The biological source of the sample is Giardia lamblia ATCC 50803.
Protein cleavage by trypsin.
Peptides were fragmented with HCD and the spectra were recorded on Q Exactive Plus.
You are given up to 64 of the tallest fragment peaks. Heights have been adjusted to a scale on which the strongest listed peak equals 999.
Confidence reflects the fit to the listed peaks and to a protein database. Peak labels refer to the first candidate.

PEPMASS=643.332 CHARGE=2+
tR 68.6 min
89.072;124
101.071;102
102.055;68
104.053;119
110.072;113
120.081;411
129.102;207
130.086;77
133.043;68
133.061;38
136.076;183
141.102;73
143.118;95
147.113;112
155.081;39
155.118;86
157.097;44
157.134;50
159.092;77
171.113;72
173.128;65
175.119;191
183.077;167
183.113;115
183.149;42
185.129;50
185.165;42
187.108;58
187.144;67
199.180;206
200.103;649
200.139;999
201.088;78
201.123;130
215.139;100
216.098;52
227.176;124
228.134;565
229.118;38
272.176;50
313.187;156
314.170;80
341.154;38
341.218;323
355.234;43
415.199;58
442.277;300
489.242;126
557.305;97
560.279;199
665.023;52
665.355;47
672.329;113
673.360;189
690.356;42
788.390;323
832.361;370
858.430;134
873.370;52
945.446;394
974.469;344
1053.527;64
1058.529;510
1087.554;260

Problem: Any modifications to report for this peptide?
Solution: Yes, it has carbamidomethylation on C5.

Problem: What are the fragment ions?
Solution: 175.119 [y(1)]; 442.277 [y(4)]; 557.305 [y(5)]; 672.329 [y(6)]; 832.361 [y(7)]; 945.446 [y(8)]; 1058.529 [y(9)]; 228.134 [b(2)]; 341.218 [b(3)]; 200.139 [a(2)]; 133.043 [imm(C(cam))]

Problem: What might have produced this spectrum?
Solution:
* NILLC(+57.02)DDGPLR (99%)

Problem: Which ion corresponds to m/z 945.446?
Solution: The ion y(8) accounts for m/z 945.446: the last 8 residues (LCDDGPLR), charge 1+.